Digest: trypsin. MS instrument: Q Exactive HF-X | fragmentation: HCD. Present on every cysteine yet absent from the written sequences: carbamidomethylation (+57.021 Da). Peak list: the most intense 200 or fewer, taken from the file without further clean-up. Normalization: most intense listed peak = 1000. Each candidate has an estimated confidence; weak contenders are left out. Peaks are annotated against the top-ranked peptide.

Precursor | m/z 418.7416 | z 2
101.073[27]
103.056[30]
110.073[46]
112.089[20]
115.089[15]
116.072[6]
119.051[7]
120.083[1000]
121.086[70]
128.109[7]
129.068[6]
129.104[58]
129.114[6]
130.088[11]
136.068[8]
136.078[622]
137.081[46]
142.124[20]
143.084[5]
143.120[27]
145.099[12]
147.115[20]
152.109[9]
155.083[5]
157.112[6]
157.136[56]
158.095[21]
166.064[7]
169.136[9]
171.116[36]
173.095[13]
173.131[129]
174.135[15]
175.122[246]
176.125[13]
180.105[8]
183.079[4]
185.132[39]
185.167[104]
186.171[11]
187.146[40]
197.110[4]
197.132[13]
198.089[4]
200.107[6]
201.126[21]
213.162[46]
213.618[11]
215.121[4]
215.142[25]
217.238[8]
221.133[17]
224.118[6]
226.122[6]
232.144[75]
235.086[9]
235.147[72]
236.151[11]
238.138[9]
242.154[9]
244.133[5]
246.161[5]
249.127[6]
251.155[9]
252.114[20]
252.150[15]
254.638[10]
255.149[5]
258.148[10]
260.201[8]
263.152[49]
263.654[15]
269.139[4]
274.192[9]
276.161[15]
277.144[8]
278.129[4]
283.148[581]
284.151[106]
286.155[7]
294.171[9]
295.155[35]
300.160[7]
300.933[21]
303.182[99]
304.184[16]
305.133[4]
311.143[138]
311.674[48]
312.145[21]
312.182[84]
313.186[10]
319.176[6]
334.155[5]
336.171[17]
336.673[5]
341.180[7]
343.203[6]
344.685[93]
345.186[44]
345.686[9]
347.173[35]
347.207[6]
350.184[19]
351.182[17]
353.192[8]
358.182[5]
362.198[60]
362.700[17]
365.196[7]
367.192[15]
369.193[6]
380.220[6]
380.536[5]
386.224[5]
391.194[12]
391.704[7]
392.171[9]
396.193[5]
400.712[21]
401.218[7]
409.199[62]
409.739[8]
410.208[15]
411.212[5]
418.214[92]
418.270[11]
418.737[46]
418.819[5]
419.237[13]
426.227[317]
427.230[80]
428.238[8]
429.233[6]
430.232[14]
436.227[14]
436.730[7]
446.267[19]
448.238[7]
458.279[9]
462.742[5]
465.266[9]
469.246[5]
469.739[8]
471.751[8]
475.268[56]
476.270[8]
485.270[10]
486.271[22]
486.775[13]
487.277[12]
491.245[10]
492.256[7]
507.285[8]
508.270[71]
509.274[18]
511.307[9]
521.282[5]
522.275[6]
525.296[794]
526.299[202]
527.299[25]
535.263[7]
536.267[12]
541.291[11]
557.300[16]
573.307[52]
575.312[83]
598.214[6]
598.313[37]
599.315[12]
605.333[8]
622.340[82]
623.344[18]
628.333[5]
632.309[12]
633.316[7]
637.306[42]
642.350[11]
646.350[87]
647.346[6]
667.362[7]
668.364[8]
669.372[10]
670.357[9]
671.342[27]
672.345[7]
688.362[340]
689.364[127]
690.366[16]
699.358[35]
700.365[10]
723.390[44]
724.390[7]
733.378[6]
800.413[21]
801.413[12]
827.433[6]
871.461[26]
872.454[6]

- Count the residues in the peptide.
  Number of residues: 7.

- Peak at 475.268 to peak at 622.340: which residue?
  Gap 147.072: phenylalanine (F), residue mass 147.068.

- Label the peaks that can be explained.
  imm R-NH3	112.09
imm F	120.08
imm F iso1	121.09
imm R	129.11
y1-H2O	157.11
y1-NH3	158.10
y1	175.12
y1 iso1	176.13
a2	187.15
b2-H2O	197.13
b2	215.14
y2	232.14
y4²⁺	238.14
b5-H2O²⁺	294.17
y5²⁺	311.67
y3	347.17
y6-H2O²⁺	353.19
y6²⁺	362.20
y6²⁺ iso1	362.70
precursor-H2O²⁺	409.74
y4	475.27
y4 iso1	476.27
int(TFKD)	492.26
b5	605.33
y5	622.34
y5 iso1	623.34
y6	723.39
y6 iso1	724.39

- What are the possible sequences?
  1) LTFKDGR | near certain, 99%
Likely co-fragmented peptide: VIVAATTGGHTAR, charge 3, m/z 418.58; its peaks: b2 213.16, y2 246.16, y3 347.21, y5 541.29, y6 598.31, y8 800.41